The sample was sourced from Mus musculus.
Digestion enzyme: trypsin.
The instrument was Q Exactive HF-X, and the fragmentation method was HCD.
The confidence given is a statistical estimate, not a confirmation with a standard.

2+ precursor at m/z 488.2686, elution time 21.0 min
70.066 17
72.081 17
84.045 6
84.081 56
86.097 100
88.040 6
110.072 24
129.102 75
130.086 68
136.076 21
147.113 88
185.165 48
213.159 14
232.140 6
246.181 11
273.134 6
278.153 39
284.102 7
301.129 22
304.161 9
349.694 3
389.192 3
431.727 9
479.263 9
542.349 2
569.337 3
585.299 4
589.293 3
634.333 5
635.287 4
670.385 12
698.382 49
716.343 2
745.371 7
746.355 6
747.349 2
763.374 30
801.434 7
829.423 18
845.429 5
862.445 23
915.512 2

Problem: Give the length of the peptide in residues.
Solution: Length: 8 residues.

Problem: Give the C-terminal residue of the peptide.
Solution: K = lysine.

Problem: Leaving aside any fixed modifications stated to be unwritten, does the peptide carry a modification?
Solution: No.

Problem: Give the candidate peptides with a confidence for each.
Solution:
1. IVERAEMK | 99%

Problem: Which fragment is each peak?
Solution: 86.097 [L/I immonium], 147.113 [y1], 129.102 [y1-H2O], 130.086 [y1-NH3], 84.081 [K-NH3 immonium], 698.382 [b6], 185.165 [a2], 278.153 [y2], 763.374 [y6], 862.445 [y7], 829.423 [b7], 72.081 [V immonium], 213.159 [b2], 670.385 [a6], 479.263 [precursor-H2O(2+)], 431.727 [y7(2+)], 745.371 [y6-H2O], 746.355 [y6-NH3], 84.045 [E-H2O immonium], 634.333 [y5], 349.694 [b6(2+)], 569.337 [b5]

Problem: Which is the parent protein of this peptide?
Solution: SWI/SNF-related matrix-associated actin-dependent regulator of chromatin subfamily A member 5 (Smarca5, Q91ZW3), residues 616 to 623.

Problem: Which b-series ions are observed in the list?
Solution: b2, b5, b6 and b7.

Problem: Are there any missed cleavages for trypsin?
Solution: Number missed: 1, directly after R4.

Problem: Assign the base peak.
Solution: The identity of the m/z 86.097 peak is L/I immonium: the immonium ion of leucine or isoleucine.